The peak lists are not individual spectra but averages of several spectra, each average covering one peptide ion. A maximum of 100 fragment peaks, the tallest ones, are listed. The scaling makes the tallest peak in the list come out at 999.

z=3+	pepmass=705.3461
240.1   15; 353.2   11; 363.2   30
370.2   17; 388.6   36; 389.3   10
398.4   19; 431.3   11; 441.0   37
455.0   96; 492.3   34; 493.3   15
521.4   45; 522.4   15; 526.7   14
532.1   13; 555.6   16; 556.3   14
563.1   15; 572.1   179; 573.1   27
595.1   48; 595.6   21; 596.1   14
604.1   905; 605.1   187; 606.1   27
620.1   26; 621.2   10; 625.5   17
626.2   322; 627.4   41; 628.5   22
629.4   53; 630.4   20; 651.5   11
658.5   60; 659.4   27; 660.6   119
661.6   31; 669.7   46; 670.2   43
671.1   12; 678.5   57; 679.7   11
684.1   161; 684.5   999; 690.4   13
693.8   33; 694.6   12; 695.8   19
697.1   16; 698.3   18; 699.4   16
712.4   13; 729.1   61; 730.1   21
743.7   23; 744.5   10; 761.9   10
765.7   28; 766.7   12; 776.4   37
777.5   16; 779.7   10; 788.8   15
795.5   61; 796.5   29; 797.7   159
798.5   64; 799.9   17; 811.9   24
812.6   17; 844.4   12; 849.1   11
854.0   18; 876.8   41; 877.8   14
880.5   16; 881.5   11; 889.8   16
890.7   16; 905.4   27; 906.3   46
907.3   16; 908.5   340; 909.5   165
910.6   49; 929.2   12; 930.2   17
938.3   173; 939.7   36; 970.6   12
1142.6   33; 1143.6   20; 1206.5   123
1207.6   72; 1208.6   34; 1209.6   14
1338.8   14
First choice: E[-18.0106]KPAIHHIPGFEM[+15.9949]HETSR
Certainty: 99%
Mods: cyclisation to pyroglutamate on E1 and oxidation on M13; Chemical formula: C93H140N28O27S; Theoretical neutral mass: 2113.0163 Da; Explained intensity: 45%; Bond coverage: 10 of 17
What each peak is: 363.2 = y3, 455.0 = b8++, 492.3 = y4, 493.3 = y4 isotope, 521.4 = b5, 522.4 = b5 isotope, 604.1 = y10++, 629.4 = y5, 630.4 = y5 isotope, 658.5 = b6, 659.4 = b6 isotope, 660.6 = y11++, 729.1 = y12++, 776.4 = y6, 777.5 = y6 isotope, 795.5 = b7, 796.5 = b7 isotope, 797.7 = y13++, 811.9 = b14++, 905.4 = y7, 908.5 = b8, 909.5 = b8 isotope, 938.3 = y16++, 1206.5 = y10, 1207.6 = y10 isotope

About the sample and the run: Source species: Rattus norvegicus. Fragmentation = CID. Fragments were measured at unit resolution, so match them within 0.5 m/z.